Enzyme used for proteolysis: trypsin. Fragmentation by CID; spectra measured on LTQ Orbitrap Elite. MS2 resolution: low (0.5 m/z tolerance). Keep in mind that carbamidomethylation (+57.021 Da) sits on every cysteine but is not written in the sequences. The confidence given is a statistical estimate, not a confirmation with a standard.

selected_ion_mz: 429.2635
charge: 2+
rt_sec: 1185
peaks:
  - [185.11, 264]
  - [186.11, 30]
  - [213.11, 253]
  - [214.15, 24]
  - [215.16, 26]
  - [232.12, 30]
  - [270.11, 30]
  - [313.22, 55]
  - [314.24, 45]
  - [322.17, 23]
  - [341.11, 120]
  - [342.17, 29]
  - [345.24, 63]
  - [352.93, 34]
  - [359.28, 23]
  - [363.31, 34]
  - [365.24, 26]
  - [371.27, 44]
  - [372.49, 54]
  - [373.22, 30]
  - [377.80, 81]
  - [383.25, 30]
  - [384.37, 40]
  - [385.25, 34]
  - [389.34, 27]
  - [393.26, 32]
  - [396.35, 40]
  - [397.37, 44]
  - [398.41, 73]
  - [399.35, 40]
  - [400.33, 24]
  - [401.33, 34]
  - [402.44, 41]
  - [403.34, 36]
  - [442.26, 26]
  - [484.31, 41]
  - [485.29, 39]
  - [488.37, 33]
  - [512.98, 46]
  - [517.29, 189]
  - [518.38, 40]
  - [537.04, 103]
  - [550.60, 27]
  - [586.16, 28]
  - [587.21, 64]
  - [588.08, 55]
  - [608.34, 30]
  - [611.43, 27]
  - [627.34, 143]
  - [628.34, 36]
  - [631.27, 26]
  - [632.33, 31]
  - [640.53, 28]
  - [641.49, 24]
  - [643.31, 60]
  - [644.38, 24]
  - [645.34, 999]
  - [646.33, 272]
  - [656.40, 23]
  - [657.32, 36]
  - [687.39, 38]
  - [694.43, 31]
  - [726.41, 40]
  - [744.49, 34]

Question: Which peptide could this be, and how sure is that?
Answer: LVGATAIGR [confident]

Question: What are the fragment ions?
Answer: 232.12 = y2, 345.24 = y3, 517.29 = y5, 645.34 = y7, 744.49 = y8, 213.11 = b2, 270.11 = b3, 341.11 = b4, 442.26 = b5, 627.34 = y7-H2O, 726.41 = y8-H2O, 608.34 = b7-H2O, 185.11 = a2, 518.38 = y5 isotope, 646.33 = y7 isotope

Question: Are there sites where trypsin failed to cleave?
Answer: None.

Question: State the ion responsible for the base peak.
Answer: m/z 645.34 is due to y7, that is, the last 7 residues (GATAIGR), charge 1+.

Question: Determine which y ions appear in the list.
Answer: y2, y3, y5, y7 and y8.